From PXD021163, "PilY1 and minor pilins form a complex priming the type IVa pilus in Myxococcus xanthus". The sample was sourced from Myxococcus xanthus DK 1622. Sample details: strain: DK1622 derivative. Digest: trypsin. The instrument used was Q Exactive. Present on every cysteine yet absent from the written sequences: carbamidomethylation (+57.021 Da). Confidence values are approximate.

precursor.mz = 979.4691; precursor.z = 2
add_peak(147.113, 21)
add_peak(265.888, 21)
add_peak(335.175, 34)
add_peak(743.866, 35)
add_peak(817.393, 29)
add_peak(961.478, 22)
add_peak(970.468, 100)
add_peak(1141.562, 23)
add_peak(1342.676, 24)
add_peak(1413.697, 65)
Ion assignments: y1+ 147.113, y3+ 335.175, y14++ 743.866, y8+ 817.393, precursor-H2O++ 970.468, b10+ 1141.562
Putative peptide: ELNDGDIVREPEQGAGMK, uncertain